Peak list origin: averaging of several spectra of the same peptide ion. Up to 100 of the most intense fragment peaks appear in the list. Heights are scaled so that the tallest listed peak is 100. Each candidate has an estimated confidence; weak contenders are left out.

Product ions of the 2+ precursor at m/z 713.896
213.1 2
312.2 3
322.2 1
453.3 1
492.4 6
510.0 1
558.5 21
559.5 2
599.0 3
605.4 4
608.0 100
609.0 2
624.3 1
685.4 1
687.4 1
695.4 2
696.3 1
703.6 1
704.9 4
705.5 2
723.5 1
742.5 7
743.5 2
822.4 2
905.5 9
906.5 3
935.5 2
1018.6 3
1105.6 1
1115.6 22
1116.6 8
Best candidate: PDVPIYHIGIFR, almost certain
Formula: C69H103N17O16
Monoisotopic mass: 1425.7769 Da
Explained intensity: 92%
Backbone bonds with an ion: 8 of 11
Species: Schizosaccharomyces pombe
Order not fixed by the main ion series: P1-D2, G9-I10, F11-R12
Assignments: 322.2 is y2+; 492.4 is y4+; 605.4 is y5+; 742.5 is y6+; 905.5 is y7+; 1018.6 is y8+; 1115.6 is y9+; 558.5 is y9++; 608.0 is y10++; 213.1 is b2+; 312.2 is b3+; 685.4 is b6+; 822.4 is b7+; 935.5 is b8+; 1105.6 is b10+; 704.9 is precursor-H2O++; 743.5 is y6+ M+1; 906.5 is y7+ M+1; 1116.6 is y9+ M+1

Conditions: Organism: Schizosaccharomyces pombe. Precursors were fragmented using CID. Expect fragment mass errors of up to 0.5 m/z.